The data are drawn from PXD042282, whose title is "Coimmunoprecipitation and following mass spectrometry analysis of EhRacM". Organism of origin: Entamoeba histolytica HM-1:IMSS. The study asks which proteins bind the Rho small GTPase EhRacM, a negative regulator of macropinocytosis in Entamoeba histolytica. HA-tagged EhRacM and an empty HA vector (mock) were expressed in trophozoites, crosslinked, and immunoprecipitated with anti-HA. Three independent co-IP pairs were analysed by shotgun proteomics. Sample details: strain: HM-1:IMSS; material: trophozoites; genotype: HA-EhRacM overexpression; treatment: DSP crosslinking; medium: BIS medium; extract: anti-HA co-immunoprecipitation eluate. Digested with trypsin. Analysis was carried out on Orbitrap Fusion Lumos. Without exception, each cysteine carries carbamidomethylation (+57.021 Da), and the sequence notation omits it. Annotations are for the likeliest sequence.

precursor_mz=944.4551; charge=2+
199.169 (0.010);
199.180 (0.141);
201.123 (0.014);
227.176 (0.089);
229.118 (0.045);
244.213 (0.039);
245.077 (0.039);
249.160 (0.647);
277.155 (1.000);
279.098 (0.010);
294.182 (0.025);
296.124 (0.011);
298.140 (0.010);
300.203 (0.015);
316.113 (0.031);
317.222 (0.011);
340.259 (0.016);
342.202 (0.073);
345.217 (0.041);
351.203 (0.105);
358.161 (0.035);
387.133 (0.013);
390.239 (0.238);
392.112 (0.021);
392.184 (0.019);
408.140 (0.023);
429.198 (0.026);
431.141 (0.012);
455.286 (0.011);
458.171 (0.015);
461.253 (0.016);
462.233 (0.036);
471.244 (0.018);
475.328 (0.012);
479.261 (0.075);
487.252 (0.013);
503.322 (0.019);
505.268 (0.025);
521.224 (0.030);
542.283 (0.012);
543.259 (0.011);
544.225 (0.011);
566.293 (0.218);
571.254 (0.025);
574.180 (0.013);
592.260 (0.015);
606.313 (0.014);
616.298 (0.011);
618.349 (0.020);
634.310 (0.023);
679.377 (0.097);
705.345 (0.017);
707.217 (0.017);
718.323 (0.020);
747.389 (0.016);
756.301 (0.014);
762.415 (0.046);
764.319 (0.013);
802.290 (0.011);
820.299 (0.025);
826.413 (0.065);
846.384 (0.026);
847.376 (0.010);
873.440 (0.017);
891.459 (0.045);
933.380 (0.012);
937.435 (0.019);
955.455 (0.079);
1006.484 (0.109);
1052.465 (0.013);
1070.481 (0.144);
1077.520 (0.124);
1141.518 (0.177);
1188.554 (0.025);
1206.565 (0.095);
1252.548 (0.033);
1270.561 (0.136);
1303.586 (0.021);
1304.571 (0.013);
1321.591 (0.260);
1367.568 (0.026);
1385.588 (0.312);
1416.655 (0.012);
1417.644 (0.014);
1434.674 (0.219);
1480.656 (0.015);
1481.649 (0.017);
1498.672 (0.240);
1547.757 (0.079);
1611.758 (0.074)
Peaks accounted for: {"199.180": "internal LI-CO", "201.123": "internal LS", "227.176": "internal LI", "229.118": "internal LD", "245.077": "internal DE", "249.160": "a2+", "277.155": "b2+", "294.182": "y2+", "316.113": "internal DEA", "340.259": "internal LIL", "342.202": "internal ILD", "351.203": "y3+", "358.161": "internal LDE", "390.239": "b3+", "392.112": "internal DEM[+15.9949]", "429.198": "internal LDEA", "431.141": "internal DEAD", "455.286": "internal LILD", "461.253": "y4-H2O+", "462.233": "y4-NH3+", "471.244": "internal ILDE", "475.328": "a4+", "479.261": "y4+", "503.322": "b4+", "566.293": "y5+", "618.349": "b5+", "679.377": "y6+", "747.389": "b6+", "762.415": "y7-CH4SO+", "826.413": "y7+", "891.459": "y8-CH4SO+", "955.455": "y8+", "1006.484": "y9-CH4SO+", "1052.465": "y9-H2O+", "1070.481": "y9+", "1077.520": "y10-CH4SO+", "1141.518": "y10+", "1206.565": "y11-CH4SO+", "1252.548": "y11-H2O+", "1270.561": "y11+", "1321.591": "y12-CH4SO+", "1367.568": "y12-H2O+", "1385.588": "y12+", "1434.674": "y13-CH4SO+", "1480.656": "y13-H2O+", "1481.649": "y13-NH3+", "1498.672": "y13+", "1547.757": "y14-CH4SO+", "1611.758": "y14+"}
Top hit: YLILDEADEM[+15.9949]LSQGFK
ID confidence: confident, 99%
Modifications: oxidation on M10 | Calculated mass: 1886.8972 Da | Precursor error: -0.8 ppm | Backbone bonds with an ion: 13 of 15 | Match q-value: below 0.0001 | From protein: RNA helicase (EHI_093900, C4LYI1) | Residues: 163-178 | Species: Entamoeba histolytica | Neutral mass: 1886.896 Da